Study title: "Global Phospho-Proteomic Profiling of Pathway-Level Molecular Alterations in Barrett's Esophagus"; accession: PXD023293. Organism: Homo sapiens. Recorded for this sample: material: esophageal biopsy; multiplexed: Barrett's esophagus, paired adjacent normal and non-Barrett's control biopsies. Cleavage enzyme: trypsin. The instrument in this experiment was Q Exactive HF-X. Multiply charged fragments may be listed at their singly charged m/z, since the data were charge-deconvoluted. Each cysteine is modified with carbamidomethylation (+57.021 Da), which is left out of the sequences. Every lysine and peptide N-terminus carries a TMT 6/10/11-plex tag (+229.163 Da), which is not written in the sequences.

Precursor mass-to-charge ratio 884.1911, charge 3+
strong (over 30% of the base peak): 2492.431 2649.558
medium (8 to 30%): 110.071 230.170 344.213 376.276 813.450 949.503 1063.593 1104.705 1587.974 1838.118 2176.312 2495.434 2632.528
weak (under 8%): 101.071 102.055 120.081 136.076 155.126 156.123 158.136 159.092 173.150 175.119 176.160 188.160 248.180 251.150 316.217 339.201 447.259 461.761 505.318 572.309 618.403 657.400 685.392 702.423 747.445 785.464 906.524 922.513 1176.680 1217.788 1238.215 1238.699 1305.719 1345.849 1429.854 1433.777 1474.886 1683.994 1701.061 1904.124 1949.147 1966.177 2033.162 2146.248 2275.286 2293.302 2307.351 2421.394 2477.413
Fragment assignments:
imm Q: 101.07
imm E: 102.06
imm H: 110.07
whole tag: 230.17
int HL: 251.15
a1: 316.22
int PLQ: 339.20
b1: 344.21
y1: 376.28
a2: 447.26
y2: 505.32
b3: 572.31
y3: 618.40
a4: 657.40
b4: 685.39
y4: 747.45
b5: 813.45
b7: 1063.59
y5: 1104.71
b8: 1176.68
y6: 1217.79
b9: 1305.72
y7: 1345.85
b10: 1433.78
y8: 1474.89
y9: 1587.97
y10: 1701.06
y11: 1838.12
b12: 1904.12
y12-NH3: 1949.15
y12: 1966.18
b13: 2033.16
b14: 2146.25
y14: 2176.31
b15: 2275.29
y15: 2307.35
Best hit: NMPLQHLLEQIKELEK (prob. 99%)
Mods: only the fixed ones
Error: +0.7 ppm
Intensity explained: 50%
Cleavages seen: 15 of 15
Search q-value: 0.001
Taxon: Homo sapiens
Order not fixed by the main ion series: none